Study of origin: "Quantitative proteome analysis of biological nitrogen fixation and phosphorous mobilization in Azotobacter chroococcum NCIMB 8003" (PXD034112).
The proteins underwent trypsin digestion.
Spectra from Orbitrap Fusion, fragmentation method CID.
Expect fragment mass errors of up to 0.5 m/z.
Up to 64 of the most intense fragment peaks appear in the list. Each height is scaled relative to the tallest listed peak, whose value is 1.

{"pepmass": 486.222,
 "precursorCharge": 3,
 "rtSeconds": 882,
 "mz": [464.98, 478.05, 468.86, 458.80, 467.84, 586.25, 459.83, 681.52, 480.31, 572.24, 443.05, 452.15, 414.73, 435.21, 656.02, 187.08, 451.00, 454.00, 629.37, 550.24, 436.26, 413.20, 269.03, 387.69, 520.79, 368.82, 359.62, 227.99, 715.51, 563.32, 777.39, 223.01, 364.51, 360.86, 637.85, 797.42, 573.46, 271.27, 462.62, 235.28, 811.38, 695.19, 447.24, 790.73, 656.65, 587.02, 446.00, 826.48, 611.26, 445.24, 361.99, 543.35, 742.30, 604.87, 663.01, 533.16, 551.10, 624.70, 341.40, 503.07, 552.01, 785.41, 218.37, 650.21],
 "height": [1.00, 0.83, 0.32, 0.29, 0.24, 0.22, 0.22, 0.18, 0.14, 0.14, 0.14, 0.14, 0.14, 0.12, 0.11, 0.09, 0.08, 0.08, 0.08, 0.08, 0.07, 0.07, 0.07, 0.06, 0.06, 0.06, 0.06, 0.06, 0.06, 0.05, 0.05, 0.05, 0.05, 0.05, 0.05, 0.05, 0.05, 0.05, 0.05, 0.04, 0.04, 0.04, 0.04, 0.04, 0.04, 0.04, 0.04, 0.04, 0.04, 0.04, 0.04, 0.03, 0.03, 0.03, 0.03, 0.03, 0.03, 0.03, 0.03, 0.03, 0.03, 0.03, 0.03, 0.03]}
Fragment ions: {"y3 +C[Carbamidomethyl]KK": 435.21, "y4 +D": 550.24, "y5 +M": 681.52, "y6++ +M[Oxidation]": 414.73, "y7++ +G": 443.05, "y10++ +TGQ": 586.25, "b5": 572.24, "b6 +G": 629.37, "b8++ +M[Oxidation]M": 454.00, "b11++ +DC[Carbamidomethyl]K": 656.02, "precursor-H2O+++": 480.31, "y4 13C": 551.10}
Candidate: ERTGQGM[Oxidation]MDC[Carbamidomethyl]KK (60%) or ERTGQGMM[Oxidation]DC[Carbamidomethyl]KK (40%)
The peaks do not settle the modification site.